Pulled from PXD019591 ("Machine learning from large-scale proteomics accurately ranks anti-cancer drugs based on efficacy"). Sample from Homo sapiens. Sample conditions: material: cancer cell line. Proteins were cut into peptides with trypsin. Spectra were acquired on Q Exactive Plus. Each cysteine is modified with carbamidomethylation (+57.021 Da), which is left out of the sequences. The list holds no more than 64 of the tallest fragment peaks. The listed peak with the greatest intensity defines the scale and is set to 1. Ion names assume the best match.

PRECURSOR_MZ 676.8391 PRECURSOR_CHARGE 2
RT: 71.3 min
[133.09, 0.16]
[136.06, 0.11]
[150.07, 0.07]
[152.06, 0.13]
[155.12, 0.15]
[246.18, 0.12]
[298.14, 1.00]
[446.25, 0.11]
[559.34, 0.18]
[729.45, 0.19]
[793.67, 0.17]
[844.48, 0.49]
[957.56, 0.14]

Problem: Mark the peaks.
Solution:
246.18 → y2 +VK
446.25 → y4 +AE
559.34 → y5 +I
729.45 → y7 +GI
844.48 → y8 +D
957.56 → y9 +L
298.14 → b3-98

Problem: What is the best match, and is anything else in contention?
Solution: S(ph)LDLDGIIAEVK
Confidence: very strong

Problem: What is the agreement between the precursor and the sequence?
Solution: We calculate m/z 676.8391, so the error is 0.0 ppm.

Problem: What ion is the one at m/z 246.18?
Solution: m/z 246.18 corresponds to y2, i.e. the last 2 residues (VK), charge 1+.

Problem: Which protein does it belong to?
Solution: Keratin, type II cytoskeletal 7 (KRT7, P08729), residues 254 to 265.